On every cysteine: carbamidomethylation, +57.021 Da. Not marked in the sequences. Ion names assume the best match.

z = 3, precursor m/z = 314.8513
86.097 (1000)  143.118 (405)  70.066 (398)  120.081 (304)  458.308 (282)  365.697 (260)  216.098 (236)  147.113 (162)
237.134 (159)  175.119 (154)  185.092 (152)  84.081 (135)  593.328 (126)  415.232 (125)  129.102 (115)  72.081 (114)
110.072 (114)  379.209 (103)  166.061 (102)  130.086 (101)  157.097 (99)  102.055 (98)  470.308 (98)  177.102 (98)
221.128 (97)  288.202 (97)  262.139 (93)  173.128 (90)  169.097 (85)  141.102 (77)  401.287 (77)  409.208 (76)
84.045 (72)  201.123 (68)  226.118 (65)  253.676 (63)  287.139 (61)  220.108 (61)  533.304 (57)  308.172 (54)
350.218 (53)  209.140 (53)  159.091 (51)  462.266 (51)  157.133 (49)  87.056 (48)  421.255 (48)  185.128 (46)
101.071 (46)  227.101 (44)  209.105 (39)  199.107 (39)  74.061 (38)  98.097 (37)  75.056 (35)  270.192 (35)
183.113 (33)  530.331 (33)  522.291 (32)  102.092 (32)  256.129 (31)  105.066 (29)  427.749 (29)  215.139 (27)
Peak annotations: 147.113 y1 +K; 74.061 y1++; 262.139 y2 +D; 409.208 y3 +F; 522.291 y4 +L; 593.328 y5 +A; 365.697 y6++ +H; 415.232 y7++ +V; 350.218 b3 +LVH; 421.255 b4 +A; 129.102 y1-H2O; 130.086 y1-NH3; 308.172 internal-VHA; 72.081 Imm-V; 84.081 Imm-K-NH3; 86.097 Imm-L/I; 110.072 Imm-H; 120.081 Imm-F
Best hit: LVHALFDK
Chance of being right: 99%
Chemical formula: C45H71N11O11; Theoretical neutral mass: 941.5335 Da; Precursor error: -1.5 ppm; Intensity explained: 42%; Backbone bonds with an ion: 7 of 7; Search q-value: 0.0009; Neutral mass: 941.532 Da; Order not shown by the fragments: none

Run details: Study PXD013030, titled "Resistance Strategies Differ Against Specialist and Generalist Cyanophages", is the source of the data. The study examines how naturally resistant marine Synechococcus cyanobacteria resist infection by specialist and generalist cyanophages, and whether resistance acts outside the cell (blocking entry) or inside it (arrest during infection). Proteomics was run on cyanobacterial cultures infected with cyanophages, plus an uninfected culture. Sample details: organism: Synechococcus; treatment: cyanophage infection. Proteolysis: trypsin. Mass spectrometer Q Exactive, fragmentation HCD.